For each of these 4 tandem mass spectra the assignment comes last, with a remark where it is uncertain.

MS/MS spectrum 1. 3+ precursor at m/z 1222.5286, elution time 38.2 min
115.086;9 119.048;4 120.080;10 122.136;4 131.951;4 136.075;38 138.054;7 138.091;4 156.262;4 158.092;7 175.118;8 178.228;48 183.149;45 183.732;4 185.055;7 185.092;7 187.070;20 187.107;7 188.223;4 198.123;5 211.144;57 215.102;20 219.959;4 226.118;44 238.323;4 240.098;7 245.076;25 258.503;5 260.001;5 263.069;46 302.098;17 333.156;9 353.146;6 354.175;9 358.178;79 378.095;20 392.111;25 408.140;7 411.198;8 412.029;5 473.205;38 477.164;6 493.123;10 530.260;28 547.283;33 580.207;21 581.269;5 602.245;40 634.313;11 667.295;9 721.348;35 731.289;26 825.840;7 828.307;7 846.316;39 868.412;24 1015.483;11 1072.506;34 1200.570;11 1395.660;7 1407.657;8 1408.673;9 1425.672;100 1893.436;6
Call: [Acetyl]-ALMDEEDM[Oxidation]DDVVDADEYLIPQQGFFSSPSTSR (40%); another sequence or form (60%)
Peaks accounted for:
115.086;9[unassigned] 119.048;4[unassigned] 120.080;10[Imm-F] 122.136;4[unassigned] 131.951;4[unassigned] 136.075;38[Imm-Y] 138.054;7[unassigned] 138.091;4[unassigned] 156.262;4[unassigned] 158.092;7[y1-NH3] 175.118;8[y1] 178.228;48[unassigned] 183.149;45[int IP-CO] 183.732;4[unassigned] 185.055;7[unassigned] 185.092;7[int SP] 187.070;20[int DA] 187.107;7[int DV-CO] 188.223;4[unassigned] 198.123;5[int PQ-CO] 211.144;57[int IP] 215.102;20[int DV] 219.959;4[unassigned] 226.118;44[int PQ] 238.323;4[unassigned] 240.098;7[unassigned] 245.076;25[int DE] 258.503;5[unassigned] 260.001;5[unassigned] 263.069;46[int DM[Oxidation]] 302.098;17[int DAD] 333.156;9[int QGF] 353.146;6[unassigned] 354.175;9[int PQQ] 358.178;79[b3] 378.095;20[int DM[Oxidation]D] 392.111;25[int EDM[Oxidation]] 408.140;7[int DEY] 411.198;8[int PQQG] 412.029;5[unassigned] 473.205;38[b4] 477.164;6[int M[Oxidation]DDV] 493.123;10[int DM[Oxidation]DD] 530.260;28[y5-NH3] 547.283;33[y5] 580.207;21[unassigned] 581.269;5[unassigned] 602.245;40[b5] 634.313;11[y6] 667.295;9[unassigned] 721.348;35[y7] 731.289;26[b6] 825.840;7[unassigned] 828.307;7[b7-H2O] 846.316;39[b7] 868.412;24[y8] 1015.483;11[y9] 1072.506;34[y10] 1200.570;11[y11] 1395.660;7[unassigned] 1407.657;8[y13-H2O] 1408.673;9[unassigned] 1425.672;100[y13] 1893.436;6[unassigned]

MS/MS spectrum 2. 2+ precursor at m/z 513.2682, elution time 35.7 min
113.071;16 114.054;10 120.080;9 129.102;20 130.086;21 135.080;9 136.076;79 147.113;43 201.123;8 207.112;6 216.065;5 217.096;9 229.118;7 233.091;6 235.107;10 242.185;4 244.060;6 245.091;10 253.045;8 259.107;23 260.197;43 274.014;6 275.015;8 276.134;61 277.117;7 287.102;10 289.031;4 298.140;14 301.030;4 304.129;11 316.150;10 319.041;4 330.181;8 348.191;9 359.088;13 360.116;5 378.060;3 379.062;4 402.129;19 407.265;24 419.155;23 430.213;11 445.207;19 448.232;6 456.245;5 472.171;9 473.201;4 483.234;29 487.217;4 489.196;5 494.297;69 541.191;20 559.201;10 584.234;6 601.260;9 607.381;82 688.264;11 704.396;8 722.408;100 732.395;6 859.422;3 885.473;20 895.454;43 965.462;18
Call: [Delta:H(2)C(2)]-NYDLSFLK (70%); another sequence or form (30%)
Peaks accounted for:
113.071;16[a1] 114.054;10[unassigned] 120.080;9[Imm-F] 129.102;20[y1-H2O] 130.086;21[y1-NH3] 135.080;9[unassigned] 136.076;79[Imm-Y] 147.113;43[y1] 201.123;8[int LS] 207.112;6[int SF-CO] 216.065;5[unassigned] 217.096;9[int SF-H2O] 229.118;7[int DL] 233.091;6[unassigned] 235.107;10[int SF] 242.185;4[y2-H2O] 244.060;6[unassigned] 245.091;10[unassigned] 253.045;8[unassigned] 259.107;23[unassigned] 260.197;43[y2] 274.014;6[unassigned] 275.015;8[unassigned] 276.134;61[a2] 277.117;7[unassigned] 287.102;10[b2-NH3] 289.031;4[unassigned] 298.140;14[int DLS-H2O] 301.030;4[unassigned] 304.129;11[b2] 316.150;10[int DLS] 319.041;4[unassigned] 330.181;8[int LSF-H2O] 348.191;9[int LSF] 359.088;13[unassigned] 360.116;5[unassigned] 378.060;3[unassigned] 379.062;4[unassigned] 402.129;19[b3-NH3] 407.265;24[y3] 419.155;23[b3] 430.213;11[unassigned] 445.207;19[unassigned] 448.232;6[unassigned] 456.245;5[unassigned] 472.171;9[unassigned] 473.201;4[unassigned] 483.234;29[unassigned] 487.217;4[unassigned] 489.196;5[unassigned] 494.297;69[y4] 541.191;20[unassigned] 559.201;10[unassigned] 584.234;6[unassigned] 601.260;9[b5-H2O] 607.381;82[y5] 688.264;11[unassigned] 704.396;8[y6-H2O] 722.408;100[y6] 732.395;6[unassigned] 859.422;3[unassigned] 885.473;20[y7] 895.454;43[unassigned] 965.462;18[unassigned]

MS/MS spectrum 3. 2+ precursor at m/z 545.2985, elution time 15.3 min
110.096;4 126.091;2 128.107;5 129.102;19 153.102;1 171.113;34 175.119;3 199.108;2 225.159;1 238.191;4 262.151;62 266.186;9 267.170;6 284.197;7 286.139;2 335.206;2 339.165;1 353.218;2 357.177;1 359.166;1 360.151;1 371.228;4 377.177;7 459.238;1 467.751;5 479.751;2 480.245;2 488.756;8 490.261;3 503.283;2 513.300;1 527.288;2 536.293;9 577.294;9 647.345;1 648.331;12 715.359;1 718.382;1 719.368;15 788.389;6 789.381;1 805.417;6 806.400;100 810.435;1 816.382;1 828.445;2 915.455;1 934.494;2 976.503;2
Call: [Acetyl]-LKSATGSEVR (70%); another sequence or form (30%)
Peaks accounted for:
110.096;4[unassigned] 126.091;2[unassigned] 128.107;5[a1] 129.102;19[unassigned] 153.102;1[unassigned] 171.113;34[unassigned] 175.119;3[y1] 199.108;2[unassigned] 225.159;1[unassigned] 238.191;4[unassigned] 262.151;62[unassigned] 266.186;9[b2-H2O] 267.170;6[b2-NH3] 284.197;7[b2] 286.139;2[unassigned] 335.206;2[unassigned] 339.165;1[unassigned] 353.218;2[b3-H2O] 357.177;1[unassigned] 359.166;1[unassigned] 360.151;1[unassigned] 371.228;4[b3] 377.177;7[unassigned] 459.238;1[y9-NH3^2] 467.751;5[y9^2] 479.751;2[unassigned] 480.245;2[unassigned] 488.756;8[unassigned] 490.261;3[y4] 503.283;2[unassigned] 513.300;1[unassigned] 527.288;2[unassigned] 536.293;9[prec-H2O^2] 577.294;9[unassigned] 647.345;1[unassigned] 648.331;12[y6] 715.359;1[unassigned] 718.382;1[unassigned] 719.368;15[y7] 788.389;6[y8-H2O] 789.381;1[unassigned] 805.417;6[unassigned] 806.400;100[y8] 810.435;1[unassigned] 816.382;1[unassigned] 828.445;2[unassigned] 915.455;1[unassigned] 934.494;2[y9] 976.503;2[unassigned]

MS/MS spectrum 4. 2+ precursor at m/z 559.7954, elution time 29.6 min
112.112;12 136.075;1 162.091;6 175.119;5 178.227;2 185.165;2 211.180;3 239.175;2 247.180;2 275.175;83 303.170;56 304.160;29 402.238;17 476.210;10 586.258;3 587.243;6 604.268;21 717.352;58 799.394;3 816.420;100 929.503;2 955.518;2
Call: [Delta:H(2)C(2)]-YLVIQGDER (80%); another sequence or form (20%)
Peaks accounted for:
112.112;12[unassigned] 136.075;1[Imm-Y] 162.091;6[a1] 175.119;5[y1] 178.227;2[unassigned] 185.165;2[unassigned] 211.180;3[unassigned] 239.175;2[unassigned] 247.180;2[unassigned] 275.175;83[a2] 303.170;56[b2] 304.160;29[y2] 402.238;17[b3] 476.210;10[y4] 586.258;3[y5-H2O] 587.243;6[y5-NH3] 604.268;21[y5] 717.352;58[y6] 799.394;3[y7-NH3] 816.420;100[y7] 929.503;2[y8] 955.518;2[unassigned]

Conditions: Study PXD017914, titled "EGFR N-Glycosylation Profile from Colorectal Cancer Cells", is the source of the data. This sample is of Homo sapiens origin. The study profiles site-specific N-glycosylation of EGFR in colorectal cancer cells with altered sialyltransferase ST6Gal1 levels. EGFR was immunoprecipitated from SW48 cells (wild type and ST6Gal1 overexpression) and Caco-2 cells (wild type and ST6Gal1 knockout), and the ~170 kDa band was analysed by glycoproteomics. The sample was digested using trypsin. Data were collected with HCD fragmentation on Orbitrap Fusion.